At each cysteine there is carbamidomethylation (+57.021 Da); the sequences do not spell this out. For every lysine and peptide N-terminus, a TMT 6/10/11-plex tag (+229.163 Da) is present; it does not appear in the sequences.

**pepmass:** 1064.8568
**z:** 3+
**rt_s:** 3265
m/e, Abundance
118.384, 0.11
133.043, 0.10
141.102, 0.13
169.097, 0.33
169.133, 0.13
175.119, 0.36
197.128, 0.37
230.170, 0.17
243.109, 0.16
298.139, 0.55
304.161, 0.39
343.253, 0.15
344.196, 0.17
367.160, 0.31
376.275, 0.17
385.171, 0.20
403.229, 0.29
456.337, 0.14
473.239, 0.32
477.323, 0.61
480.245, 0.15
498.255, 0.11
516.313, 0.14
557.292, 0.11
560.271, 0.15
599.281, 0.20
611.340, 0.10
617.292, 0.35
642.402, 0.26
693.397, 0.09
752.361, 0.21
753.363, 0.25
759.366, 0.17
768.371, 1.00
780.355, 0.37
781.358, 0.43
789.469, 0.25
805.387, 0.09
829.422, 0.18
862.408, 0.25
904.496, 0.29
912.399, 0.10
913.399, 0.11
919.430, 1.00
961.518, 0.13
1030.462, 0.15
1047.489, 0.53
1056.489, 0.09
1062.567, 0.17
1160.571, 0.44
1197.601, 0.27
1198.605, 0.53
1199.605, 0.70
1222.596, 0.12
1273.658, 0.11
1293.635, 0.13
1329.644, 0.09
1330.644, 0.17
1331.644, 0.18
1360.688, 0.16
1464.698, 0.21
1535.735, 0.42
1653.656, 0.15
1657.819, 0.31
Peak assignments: 175.12 is y1 +R | 304.16 is y2 +E | 403.23 is y3 +V | 516.31 is y4 +L | 805.39 is y6 +CE | 862.41 is y7 +G | 919.43 is y8 +G | 1047.49 is y9 +Q | 1160.57 is y10 +L | 1273.66 is y11 +L | 1360.69 is y12 +S | 1657.82 is y15 +PAE | 343.25 is b1 +I | 456.34 is b2 +L | 642.40 is b4 +GE | 789.47 is b5 +F | 904.50 is b6 +N[Deamidated] | 961.52 is b7 +G | 1062.57 is b8 +T | 1222.60 is b9 +C | 1293.64 is b10 +A | 1464.70 is b12 +GN | 1535.74 is b13 +A | 1030.46 is y9-17 | 141.10 is internal AP-28 | 169.10 is internal AP | 243.11 is internal AGN | 298.14 is internal PAE | 385.17 is internal PAES | 498.26 is internal PAESL | 611.34 is internal PAESLL | 133.04 is imm C(cam) | 230.17 is cleaved tag
Best match: ILGEFN[Deamidated]GTCAGNAPAESLLQGGCELVER
Assignment confidence: firm
Modifications: deamidation on N6
Molecular formula: C132[13C]4H219N36[15N]O47S2
Calculated monoisotopic mass: 3191.5430 Da
Precursor mass error: +1.7 ppm
Cleavages seen: 22 of 27
Neutral mass: 3191.549 Da
Order taken from the database: G3-E4, G11-N12, P14-E16, C23-E24

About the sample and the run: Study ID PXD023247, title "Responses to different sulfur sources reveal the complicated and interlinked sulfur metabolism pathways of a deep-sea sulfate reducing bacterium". Source organism: Oceanidesulfovibrio marinus. Digestion of the proteins employed trypsin. The mass spectrometer used was Q Exactive Plus, with HCD as the fragmentation method.